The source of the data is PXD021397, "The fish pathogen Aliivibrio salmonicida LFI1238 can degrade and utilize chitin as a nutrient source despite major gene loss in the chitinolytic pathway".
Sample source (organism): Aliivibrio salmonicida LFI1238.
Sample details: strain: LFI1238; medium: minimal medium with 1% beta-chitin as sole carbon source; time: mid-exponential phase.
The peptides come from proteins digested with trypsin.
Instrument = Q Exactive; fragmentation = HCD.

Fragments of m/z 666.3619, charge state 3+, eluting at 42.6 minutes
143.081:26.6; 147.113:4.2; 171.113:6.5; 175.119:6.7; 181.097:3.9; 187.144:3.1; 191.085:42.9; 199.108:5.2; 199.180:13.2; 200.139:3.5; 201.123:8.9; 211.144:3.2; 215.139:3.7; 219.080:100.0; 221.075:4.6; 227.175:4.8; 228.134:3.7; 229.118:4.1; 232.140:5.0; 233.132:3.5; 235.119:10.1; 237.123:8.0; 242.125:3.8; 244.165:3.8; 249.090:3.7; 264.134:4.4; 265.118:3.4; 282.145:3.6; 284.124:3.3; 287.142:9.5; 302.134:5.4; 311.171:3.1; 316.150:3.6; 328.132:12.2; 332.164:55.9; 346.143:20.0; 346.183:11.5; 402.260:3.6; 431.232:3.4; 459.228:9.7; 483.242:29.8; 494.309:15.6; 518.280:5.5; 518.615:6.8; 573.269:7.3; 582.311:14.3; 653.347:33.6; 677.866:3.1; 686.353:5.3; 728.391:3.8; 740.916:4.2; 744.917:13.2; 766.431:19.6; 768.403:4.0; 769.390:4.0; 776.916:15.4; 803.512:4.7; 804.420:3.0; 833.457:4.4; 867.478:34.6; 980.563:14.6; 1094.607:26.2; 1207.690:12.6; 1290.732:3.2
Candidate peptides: {"SMIIPTM(ox)INLTIAVHNGR": "almost certain, 99%"}
Modified residues: oxidation on M7
Chemical formula: C86H149N25O25S2
Mass error: +2.0 ppm
Backbone bonds with an ion: 16 of 17
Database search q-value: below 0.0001
Protein match: Small ribosomal subunit protein uS19 (rpsS, B6EPS9)
Residues: 38-55
Taxon: Aliivibrio salmonicida
Residues whose order the peaks leave open: S1-M2
Peak assignments: 219.080 (b2) | 332.164 (b3) | 191.085 (a2) | 867.478 (y8) | 653.347 (y6) | 483.242 (y4) | 1094.607 (y10) | 346.143 (PTM(ox) internal) | 766.431 (y7) | 776.916 (y14++) | 980.563 (y9) | 582.311 (y5) | 199.180 (II-CO internal) | 744.917 (y14-CH4SO++) | 1207.690 (y11) | 328.132 (PTM(ox)-H2O internal) | 346.183 (y3) | 459.228 (IPTM(ox) internal) | 573.269 (PTM(ox)IN internal) | 175.119 (y1) | 171.113 (AV internal) | 686.353 (PTM(ox)INL internal) | 199.108 (PT internal) | 232.140 (y2) | 227.175 (II internal) | 833.457 (y15++) | 768.403 (y14-NH3++) | 181.097 (PT-H2O internal) | 728.391 (y13++) | 242.125 (y4++) | 249.090 (TM(ox) internal) | 228.134 (IN internal) | 215.139 (LT internal) | 200.139 (IN-CO internal) | 211.144 (IP internal) | 1290.732 (y12-CH4SO) | 677.866 (y12++) | 187.144 (LT-CO internal)